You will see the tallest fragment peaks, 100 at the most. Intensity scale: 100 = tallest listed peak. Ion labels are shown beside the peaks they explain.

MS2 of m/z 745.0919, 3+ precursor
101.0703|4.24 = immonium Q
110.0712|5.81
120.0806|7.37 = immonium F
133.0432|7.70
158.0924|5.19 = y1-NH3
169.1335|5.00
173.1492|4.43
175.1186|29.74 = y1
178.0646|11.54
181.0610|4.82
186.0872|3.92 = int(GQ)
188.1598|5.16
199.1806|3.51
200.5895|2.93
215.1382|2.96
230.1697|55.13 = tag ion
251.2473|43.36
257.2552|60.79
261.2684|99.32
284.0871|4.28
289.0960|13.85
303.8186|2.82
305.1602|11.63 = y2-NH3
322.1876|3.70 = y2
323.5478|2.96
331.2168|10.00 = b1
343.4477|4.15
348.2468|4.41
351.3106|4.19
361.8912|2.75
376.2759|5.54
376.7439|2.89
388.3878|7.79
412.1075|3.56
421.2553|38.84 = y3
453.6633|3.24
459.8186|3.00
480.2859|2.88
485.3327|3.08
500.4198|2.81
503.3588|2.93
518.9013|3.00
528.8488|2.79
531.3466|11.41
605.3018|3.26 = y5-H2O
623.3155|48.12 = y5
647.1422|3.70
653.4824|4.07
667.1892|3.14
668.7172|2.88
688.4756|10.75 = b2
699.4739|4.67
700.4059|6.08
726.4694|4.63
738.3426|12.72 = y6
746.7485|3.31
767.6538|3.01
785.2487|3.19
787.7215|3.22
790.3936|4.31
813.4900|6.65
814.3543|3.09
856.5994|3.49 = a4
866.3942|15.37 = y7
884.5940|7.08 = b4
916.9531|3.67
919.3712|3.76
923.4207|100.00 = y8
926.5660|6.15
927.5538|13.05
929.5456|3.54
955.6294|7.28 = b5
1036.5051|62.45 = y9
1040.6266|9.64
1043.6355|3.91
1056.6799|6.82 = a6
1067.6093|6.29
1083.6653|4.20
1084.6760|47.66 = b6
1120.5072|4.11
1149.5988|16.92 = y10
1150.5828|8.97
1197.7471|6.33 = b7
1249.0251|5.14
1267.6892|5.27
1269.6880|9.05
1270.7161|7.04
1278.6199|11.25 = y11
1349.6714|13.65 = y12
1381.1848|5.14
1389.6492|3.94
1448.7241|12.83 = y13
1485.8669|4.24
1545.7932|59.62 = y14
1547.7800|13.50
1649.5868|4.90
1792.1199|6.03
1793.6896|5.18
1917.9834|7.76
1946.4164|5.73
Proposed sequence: (tmt)-TK(tmt)PVAEIIGQDSDVFR
Assignment confidence: secure
Next best: none close
Modifications: a TMT 6/10/11-plex tag on the N-terminus and a TMT 6/10/11-plex tag on K2; Elemental formula: C94[13C]8H167N23[15N]2O30; Calculated mass: 2232.2520 Da; Bonds covered: 14 of 15; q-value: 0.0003; Protein match: Cadherin domain-containing protein (MGAL_10B003461, A0A8B6BR21); Measured neutral mass: 2232.254 Da; Order taken from the database: S12-D13

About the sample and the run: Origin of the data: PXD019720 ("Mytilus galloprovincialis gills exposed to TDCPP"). Taxonomy: Mytilus galloprovincialis. Experimental condition: run type: fraction series; material: gills; mixed conditions: control, solvent control (acetone) and TDCPP 10 µg/L at 7 and 28 days; extract: high pH reversed-phase peptide fraction; fraction: fraction 5. The protease here was trypsin. Data were collected on LTQ Orbitrap Elite.